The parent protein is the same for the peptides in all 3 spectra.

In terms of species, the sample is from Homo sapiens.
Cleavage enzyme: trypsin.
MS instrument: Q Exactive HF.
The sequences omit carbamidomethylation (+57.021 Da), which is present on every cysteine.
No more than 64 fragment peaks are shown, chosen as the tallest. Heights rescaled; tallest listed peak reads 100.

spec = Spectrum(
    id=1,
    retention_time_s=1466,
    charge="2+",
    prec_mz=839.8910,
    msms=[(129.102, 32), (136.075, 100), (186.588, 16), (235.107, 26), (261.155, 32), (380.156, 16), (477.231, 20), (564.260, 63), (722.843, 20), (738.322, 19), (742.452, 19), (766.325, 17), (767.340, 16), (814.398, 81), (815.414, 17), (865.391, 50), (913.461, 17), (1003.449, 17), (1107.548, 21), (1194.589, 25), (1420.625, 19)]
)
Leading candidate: FSYSSGHVHLSSENK
Confidence in the match: 0.99
Annotation: 129.102 -> y1-H2O, 136.075 -> imm Y, 235.107 -> b2, 261.155 -> y2, 380.156 -> b3-H2O, 477.231 -> y4, 564.260 -> y5, 722.843 -> y13^2, 738.322 -> a7, 766.325 -> b7, 814.398 -> y7, 865.391 -> b8, 913.461 -> y8, 1107.548 -> y10, 1194.589 -> y11

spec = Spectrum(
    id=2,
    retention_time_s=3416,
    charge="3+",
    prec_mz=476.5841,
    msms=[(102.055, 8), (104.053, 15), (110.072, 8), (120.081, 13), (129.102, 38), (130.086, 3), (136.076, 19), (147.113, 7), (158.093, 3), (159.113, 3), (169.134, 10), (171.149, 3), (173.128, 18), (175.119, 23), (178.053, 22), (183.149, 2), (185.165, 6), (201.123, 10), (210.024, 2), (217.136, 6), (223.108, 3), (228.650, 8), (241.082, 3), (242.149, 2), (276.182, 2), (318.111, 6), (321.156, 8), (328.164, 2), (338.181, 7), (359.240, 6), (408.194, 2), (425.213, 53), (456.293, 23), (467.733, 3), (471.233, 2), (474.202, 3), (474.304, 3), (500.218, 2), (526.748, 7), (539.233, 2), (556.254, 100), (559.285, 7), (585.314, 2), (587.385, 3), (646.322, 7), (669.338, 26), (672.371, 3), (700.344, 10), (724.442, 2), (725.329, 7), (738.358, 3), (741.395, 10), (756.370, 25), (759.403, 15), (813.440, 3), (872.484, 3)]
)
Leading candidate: LKEGMLSIMSYR
Confidence in the match: 0.95
Annotation: 102.055 -> imm E, 104.053 -> imm M, 136.076 -> imm Y, 158.093 -> y1-NH3, 173.128 -> internal-LS-CO, 175.119 -> y1, 201.123 -> internal-LS, 318.111 -> internal-EGM, 321.156 -> y2-NH3, 338.181 -> y2, 425.213 -> y3, 539.233 -> y4-NH3, 556.254 -> y4, 559.285 -> b5, 669.338 -> y5, 672.371 -> b6, 738.358 -> y6-H2O, 741.395 -> b7-H2O, 756.370 -> y6, 759.403 -> b7, 872.484 -> b8

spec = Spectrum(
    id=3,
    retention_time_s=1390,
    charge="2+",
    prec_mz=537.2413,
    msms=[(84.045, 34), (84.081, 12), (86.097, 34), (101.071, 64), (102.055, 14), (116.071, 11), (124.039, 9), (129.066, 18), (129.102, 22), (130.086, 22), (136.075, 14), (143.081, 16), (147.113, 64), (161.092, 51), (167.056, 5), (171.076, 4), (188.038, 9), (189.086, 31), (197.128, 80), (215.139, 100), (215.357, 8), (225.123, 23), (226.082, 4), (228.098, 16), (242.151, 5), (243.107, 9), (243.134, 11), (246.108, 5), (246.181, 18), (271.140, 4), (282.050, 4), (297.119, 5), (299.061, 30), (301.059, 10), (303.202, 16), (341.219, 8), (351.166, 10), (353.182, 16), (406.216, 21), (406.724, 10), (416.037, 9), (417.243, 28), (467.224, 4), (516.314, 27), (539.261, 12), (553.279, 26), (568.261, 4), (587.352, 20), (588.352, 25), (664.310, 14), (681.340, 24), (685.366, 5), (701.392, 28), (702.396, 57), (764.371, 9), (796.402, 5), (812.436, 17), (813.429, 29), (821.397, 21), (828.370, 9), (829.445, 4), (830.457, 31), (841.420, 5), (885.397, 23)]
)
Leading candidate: TSGM[Oxidation]QFCVK
Confidence in the match: 0.99
Annotation: 84.045 -> imm Q-NH3, 84.081 -> imm K-NH3, 101.071 -> imm Q, 129.102 -> y1-H2O, 130.086 -> y1-NH3, 147.113 -> y1, 161.092 -> a2, 171.076 -> b2-H2O, 189.086 -> b2, 228.098 -> b3-H2O, 246.108 -> b3, 246.181 -> y2, 406.216 -> y3, 553.279 -> y4, 664.310 -> y5-NH3, 681.340 -> y5, 764.371 -> y6-CH4SO, 821.397 -> y7-CH4SO, 828.370 -> y6, 885.397 -> y7
Further peaks fit a co-eluting peptide: EIQNAVNGVK, charge 2, m/z 536.29; its peaks: 243.134 -> b2, 303.202 -> y3, 417.243 -> y4, 516.314 -> y5, 587.352 -> y6, 701.392 -> y7

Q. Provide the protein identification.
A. Complement C5 (C5, P01031).